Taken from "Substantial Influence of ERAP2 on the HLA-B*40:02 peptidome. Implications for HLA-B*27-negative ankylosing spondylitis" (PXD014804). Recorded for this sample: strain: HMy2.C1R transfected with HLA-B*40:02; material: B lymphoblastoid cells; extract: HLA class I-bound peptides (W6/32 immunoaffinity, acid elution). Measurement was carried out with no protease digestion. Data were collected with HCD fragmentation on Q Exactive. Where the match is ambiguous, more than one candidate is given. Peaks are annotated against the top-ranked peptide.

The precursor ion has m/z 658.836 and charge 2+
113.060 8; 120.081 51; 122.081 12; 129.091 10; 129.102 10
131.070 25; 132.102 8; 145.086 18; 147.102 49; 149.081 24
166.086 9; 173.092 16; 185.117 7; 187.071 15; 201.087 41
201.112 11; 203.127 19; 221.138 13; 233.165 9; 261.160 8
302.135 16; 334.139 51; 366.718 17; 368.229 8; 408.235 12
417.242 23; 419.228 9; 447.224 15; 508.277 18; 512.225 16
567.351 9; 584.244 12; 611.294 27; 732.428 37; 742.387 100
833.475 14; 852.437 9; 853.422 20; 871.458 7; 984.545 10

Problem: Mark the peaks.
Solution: 132.102 (y1+ +L), 368.229 (y3+ +HV), 742.387 (y7+), 187.071 (b2+ +GE), 334.139 (b3+ +F), 447.224 (b4+ +L), 853.422 (y8-NH3+), 419.228 (a4+), 512.225 (internal PGGYH), 611.294 (internal PGGYHV), 120.081 (immonium F)

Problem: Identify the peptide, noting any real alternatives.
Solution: GEFLQPGGYHVL
Probability correct: 99%
Lower-ranked matches: -

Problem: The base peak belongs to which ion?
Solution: m/z 742.387 is identified as y7+, representing the last 7 residues (PGGYHVL), charge 1+.